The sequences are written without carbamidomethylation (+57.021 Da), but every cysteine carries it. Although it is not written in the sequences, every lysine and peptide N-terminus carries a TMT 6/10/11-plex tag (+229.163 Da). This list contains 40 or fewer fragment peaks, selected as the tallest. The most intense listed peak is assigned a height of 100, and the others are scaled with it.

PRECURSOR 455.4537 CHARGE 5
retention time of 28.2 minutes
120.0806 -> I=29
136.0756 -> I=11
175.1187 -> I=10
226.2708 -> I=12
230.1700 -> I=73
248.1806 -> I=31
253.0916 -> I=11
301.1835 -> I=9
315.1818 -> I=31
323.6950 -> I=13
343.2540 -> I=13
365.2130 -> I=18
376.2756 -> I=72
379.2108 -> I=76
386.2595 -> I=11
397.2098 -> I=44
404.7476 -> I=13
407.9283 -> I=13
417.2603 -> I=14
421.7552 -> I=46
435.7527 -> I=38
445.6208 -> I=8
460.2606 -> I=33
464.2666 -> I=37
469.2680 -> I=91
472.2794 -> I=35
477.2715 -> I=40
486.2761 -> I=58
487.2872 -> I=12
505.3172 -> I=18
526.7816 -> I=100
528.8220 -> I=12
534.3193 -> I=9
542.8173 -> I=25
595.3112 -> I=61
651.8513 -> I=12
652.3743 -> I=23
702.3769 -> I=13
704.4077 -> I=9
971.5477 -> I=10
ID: RNEQLTLHDERFEK
Chance of being right: 0.99
Modifications: only the fixed ones | Monoisotopic mass: 2272.2330 Da | Precursor error: -0.4 ppm | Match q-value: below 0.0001 | Source protein: Protein LTV1 homolog (LTV1, Q96GA3) | Measured neutral mass: 2272.232 Da | Residues the ladder does not order: R1-E3, R11-F12
Peak identities: y1 at 376.2756, y2 at 505.3172, y4(2+) at 404.7476, y5(2+) at 469.2680, y6(2+) at 526.7816, y7(2+) at 595.3112, y7(3+) at 397.2098, y8(2+) at 651.8513, y9(2+) at 702.3769, b3(2+) at 315.1818, b4(2+) at 379.2108, b5(2+) at 435.7527, b6 at 971.5477, b6(2+) at 486.2761, b7(2+) at 542.8173, y5-18(2+) at 460.2606, b6-18(2+) at 477.2715, internal-HD at 253.0916, F immonium at 120.0806, intact tag at 230.1700

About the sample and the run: The sample derives from Homo sapiens. Conditions of this sample: strain: SaOS-2; material: osteosarcoma cells; tmt mix: MST4 overexpression and empty vector control, three replicates each. Proteolysis: trypsin. These are HCD spectra acquired on Orbitrap Fusion.